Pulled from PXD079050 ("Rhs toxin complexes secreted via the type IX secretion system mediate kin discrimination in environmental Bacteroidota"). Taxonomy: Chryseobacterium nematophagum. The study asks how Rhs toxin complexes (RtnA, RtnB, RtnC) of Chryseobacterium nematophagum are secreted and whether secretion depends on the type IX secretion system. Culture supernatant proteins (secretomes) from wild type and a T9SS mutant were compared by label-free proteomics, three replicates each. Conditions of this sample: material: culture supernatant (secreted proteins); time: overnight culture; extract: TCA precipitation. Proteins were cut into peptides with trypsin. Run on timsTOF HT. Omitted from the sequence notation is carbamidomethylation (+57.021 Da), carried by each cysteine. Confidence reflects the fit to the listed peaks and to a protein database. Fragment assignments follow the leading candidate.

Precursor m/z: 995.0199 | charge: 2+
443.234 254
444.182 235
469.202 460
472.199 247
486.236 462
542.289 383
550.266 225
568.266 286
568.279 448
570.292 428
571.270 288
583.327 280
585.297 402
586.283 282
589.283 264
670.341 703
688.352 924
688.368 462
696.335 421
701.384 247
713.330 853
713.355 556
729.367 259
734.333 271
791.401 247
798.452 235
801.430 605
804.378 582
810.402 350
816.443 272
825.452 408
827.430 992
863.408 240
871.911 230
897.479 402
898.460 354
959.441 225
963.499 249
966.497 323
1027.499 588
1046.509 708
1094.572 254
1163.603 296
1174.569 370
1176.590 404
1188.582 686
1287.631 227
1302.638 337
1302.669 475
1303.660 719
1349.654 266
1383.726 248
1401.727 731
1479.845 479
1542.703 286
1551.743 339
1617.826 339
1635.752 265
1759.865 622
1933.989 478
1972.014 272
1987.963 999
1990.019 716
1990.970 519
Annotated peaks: y8+ (963.499), y10+ +AE (1163.603), b6+ (486.236), b7+ +V (585.297), b8+ +Q (713.355), b10+ +IA (897.479), b13+ +EYI (1302.669), b14+ +V (1401.727), y5-H2O+ (570.292), y5-NH3+ (571.270), y6-NH3+ (670.341), b6-NH3+ (469.202), b7-NH3+ (568.279), b8-NH3+ (696.335), b14-H2O+ (1383.726)
Proposed peptides:
* GAATNAVQIAEYIVENNLV	90%
Mods: none | Molecular formula: C87H141N23O30 | Mass error: +1.9 ppm | Bonds covered: 8 of 18 | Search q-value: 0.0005